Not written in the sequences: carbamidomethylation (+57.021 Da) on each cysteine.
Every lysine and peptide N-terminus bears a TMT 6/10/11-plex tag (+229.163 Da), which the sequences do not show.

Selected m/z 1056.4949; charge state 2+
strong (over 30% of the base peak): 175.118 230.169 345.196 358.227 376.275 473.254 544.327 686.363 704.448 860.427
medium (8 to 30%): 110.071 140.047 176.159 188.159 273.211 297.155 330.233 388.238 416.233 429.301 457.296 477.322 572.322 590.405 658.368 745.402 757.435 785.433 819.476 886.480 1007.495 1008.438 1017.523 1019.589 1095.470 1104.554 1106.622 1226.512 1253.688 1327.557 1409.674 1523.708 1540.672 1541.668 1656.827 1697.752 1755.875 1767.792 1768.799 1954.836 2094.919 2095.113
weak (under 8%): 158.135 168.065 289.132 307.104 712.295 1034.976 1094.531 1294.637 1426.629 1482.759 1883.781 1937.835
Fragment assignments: intact tag at 230.169, b1 at 345.196, b3 at 473.254, b5 at 686.363, a4 at 544.327, y1 at 175.118, b4 at 572.322, b2 at 416.233, y12 at 1327.557, b6 at 785.433, y9 at 1008.438, b7 at 886.480, y10 at 1095.470, a2 at 388.238, b9 at 1104.554, b8 at 1017.523, y14 at 1540.672, y11 at 1226.512, internal PAQ at 297.155, a5 at 658.368, a6 at 757.435, y17 at 1767.792, y13 at 1426.629, y6 at 712.295, y2-NH3 at 289.132
Peptide: DAGVNVTMSPAQMGSMMR, probability 99%
Mods: only the fixed ones
Precursor error: -3.9 ppm
Share of listed intensity explained: 49%
Backbone bonds with an ion: 11 of 17
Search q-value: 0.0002
From protein: Succinate--CoA ligase [ADP/GDP-forming] subunit alpha, mitochondrial (NEMVEDRAFT_v1g246109, A7SLY9)
Protein's organism: Nematostella vectensis
Precursor neutral mass: 2110.975 Da
Order not shown by the fragments: P10-Q12, M13-M17

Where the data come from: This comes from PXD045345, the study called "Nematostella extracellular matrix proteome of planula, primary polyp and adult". Organism of origin: Nematostella vectensis. Conditions of this sample: material: decellularized mesoglea (extracellular matrix). Proteolytic enzyme: trypsin. Spectra from Q Exactive.